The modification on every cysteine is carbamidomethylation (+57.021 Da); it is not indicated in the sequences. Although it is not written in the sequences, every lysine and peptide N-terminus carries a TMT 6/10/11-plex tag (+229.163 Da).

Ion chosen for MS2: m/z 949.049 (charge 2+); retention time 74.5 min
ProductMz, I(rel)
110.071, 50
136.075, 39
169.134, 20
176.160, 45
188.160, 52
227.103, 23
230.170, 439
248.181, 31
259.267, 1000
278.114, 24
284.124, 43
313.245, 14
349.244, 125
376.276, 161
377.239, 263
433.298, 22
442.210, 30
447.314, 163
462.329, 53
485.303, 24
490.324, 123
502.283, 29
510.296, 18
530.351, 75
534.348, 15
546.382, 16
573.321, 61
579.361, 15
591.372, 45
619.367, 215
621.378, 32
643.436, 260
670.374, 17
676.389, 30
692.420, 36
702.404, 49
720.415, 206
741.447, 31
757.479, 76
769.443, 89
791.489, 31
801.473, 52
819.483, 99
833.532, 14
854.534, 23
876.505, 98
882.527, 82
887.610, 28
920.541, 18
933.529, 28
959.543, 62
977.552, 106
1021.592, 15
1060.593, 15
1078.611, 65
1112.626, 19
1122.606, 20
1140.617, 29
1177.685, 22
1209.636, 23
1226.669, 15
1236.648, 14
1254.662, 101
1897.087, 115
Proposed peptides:
1. FIETVGTYNPVAK - secure
PTMs: only the fixed ones | Calculated mass: 1896.0762 Da | Matched intensity: 62% | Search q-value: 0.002 | Taxon: Bacillus subtilis | Measured neutral mass: 1896.083 Da
Ion assignments:
  230.17 cleaved tag
  377.24 b1
  643.44 y4
  619.37 b3
  720.42 b4
  447.31 y2
  376.28 y1
  349.24 a1
  490.32 b2
  1897.09 precursor
  977.55 b7
  1254.66 b9
  819.48 b5
  876.51 b6
  757.48 y5
  1078.61 y8
  959.54 b7-H2O
  462.33 a2
  801.47 b5-H2O
  702.40 b4-H2O
  591.37 a3
  136.08 imm. Y
  692.42 a4
  791.49 a5
  1140.62 b8
  278.11 internal YN
  1177.69 y9
  1122.61 b8-H2O
  1112.63 a8
  920.54 y6
  546.38 y3
  1226.67 a9
  1060.59 y8-H2O
  1021.59 y7
  1236.65 b9-H2O

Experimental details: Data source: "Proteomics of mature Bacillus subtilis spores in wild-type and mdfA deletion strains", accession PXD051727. Species: Bacillus subtilis PY79. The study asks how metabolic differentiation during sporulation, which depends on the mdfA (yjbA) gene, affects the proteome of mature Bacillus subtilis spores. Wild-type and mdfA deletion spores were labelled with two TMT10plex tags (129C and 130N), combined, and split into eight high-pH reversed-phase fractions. Experimental condition: strain: PY79; material: mature spores; extract: high pH reversed-phase peptide fraction; fraction: 6. Cleaved with trypsin. MS instrument: Orbitrap Fusion.